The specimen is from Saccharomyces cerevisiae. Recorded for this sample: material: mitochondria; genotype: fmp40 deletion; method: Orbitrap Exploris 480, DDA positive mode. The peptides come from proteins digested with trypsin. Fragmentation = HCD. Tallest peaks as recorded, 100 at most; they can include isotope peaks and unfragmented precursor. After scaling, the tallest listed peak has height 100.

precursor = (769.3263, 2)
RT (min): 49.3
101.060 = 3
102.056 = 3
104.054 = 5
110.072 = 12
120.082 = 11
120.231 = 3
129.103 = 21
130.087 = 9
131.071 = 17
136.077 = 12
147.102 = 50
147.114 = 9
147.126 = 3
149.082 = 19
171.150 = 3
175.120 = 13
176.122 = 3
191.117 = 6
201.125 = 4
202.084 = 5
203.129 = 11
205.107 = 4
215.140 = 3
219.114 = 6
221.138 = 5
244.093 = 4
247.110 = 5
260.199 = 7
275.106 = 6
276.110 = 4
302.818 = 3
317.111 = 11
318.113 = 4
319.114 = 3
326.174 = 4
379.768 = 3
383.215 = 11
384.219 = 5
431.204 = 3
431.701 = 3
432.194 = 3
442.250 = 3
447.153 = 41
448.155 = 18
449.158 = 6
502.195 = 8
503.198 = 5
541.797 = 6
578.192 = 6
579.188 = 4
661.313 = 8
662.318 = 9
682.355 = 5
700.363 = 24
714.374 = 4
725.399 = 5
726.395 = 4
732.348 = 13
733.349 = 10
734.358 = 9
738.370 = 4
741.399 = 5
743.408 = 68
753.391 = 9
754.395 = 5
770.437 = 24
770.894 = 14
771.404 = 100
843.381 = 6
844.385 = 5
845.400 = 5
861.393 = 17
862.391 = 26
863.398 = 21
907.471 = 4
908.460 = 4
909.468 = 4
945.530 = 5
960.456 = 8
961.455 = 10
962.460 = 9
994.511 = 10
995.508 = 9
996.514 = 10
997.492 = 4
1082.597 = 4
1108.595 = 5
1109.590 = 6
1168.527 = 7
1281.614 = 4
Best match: [-17.0265]-QYGDMVEAYDHAR (almost certain)
Chemical formula: C66H92N18O23S
Calculated mass: 1536.6303 Da
Explained intensity: 25%
Cleavages seen: 8 of 12
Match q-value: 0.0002
Species: Saccharomyces cerevisiae
Residues the ladder does not order: Q1-Y2, G3-D4, Y9-D10, H11-A12
Peaks accounted for:
102.06	imm(E)
104.05	imm(M)
110.07	imm(H)
136.08	imm(Y)
175.12	y1
176.12	y1+i
247.11	a2
275.11	b2
383.22	y3
384.22	y3+i
431.20	y7^2
447.15	b4
448.16	b4+i
449.16	b4+2i
578.19	b5
661.31	y5
732.35	y6
733.35	y6+i
734.36	y6+2i
843.38	y7-18
844.39	y7-18+i
861.39	y7
960.46	y8